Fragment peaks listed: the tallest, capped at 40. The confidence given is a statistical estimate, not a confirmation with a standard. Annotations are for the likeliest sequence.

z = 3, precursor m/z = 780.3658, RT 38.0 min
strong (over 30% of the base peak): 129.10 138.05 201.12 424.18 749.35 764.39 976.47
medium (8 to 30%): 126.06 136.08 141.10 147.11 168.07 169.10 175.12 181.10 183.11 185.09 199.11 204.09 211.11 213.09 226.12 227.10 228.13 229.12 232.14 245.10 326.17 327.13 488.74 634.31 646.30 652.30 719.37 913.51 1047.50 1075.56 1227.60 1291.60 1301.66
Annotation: 175.12 y1 | 232.14 y2 | 181.10 y3++ | 764.39 y7 | 976.47 y9 | 488.74 y9++ | 1047.50 y10 | 1291.60 y12 | 646.30 y12++ | 229.12 b2 | 1227.60 y12-CH4SO | 211.11 b2-H2O | 201.12 a2 | 326.17 DPI internal | 327.13 PND internal | 424.18 PPND internal | 652.30 PNDPID internal
Plausible peptides:
1) EVAPPNDPIDPM[Oxidation]APDSSTKEGR [favoured]
2) EVAPPNDPLDPM[Oxidation]APDSSTKEGR [outside chance]
Neutral mass: 2338.076 Da

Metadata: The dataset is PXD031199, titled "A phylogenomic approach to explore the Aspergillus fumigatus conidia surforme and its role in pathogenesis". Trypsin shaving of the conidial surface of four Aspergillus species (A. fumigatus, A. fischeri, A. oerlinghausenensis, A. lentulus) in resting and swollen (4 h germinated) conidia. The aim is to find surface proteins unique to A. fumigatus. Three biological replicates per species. Experimental condition: material: conidial surface peptides (trypsin shaving); medium: potato dextrose agar. Digest: trypsin. Instrument used: Q Exactive HF.